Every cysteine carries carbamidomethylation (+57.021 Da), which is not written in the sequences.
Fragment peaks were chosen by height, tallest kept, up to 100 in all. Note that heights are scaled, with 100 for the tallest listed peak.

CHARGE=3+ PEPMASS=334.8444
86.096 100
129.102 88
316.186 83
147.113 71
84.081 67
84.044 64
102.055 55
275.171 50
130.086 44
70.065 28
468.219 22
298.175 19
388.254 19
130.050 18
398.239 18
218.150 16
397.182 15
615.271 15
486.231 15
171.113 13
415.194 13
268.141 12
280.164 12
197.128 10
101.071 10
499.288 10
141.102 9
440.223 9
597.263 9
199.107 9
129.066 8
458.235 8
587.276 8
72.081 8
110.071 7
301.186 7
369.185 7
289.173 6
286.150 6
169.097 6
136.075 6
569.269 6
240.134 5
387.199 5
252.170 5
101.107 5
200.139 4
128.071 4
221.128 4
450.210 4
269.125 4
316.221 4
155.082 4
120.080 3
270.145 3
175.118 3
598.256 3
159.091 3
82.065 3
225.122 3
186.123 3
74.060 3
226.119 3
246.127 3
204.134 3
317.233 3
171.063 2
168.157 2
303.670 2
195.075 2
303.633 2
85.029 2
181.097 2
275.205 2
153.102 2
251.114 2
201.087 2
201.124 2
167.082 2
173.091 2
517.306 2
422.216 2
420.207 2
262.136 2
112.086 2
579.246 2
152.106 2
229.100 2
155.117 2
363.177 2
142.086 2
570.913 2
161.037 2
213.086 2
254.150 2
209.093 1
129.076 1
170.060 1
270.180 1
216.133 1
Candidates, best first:
  EREAELGAK 0.99
Modifications: none | Chemical formula: C41H71N13O16 | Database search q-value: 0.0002 | Order taken from the database: E1-R2
Identified fragments:
147.113: y1+
74.060: y1++
218.150: y2+
275.171: y3+
388.254: y4+
286.150: b2+
415.194: b3+
486.231: b4+
615.271: b5+
129.102: y1-H2O+
130.086: y1-NH3+
200.139: y2-H2O+
201.124: y2-NH3+
499.288: y5-H2O+
268.141: b2-H2O+
269.125: b2-NH3+
397.182: b3-H2O+
468.219: b4-H2O+
597.263: b5-H2O+
102.055: a1+
387.199: a3+
458.235: a4+
587.276: a5+
101.071: int GA-CO
129.066: int GA
171.113: int LG
173.091: int EA-CO
201.087: int EA
84.044: imm(E-H2O)
84.081: imm(K-NH3)
86.096: imm(L/I)
101.107: imm(K)
112.086: imm(R-NH3)

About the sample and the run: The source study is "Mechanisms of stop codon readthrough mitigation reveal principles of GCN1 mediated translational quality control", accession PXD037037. Species in the dataset: Caenorhabditis elegans and Homo sapiens. The peptides come from proteins digested with trypsin. Instrument: Q Exactive HF (fragmentation by HCD).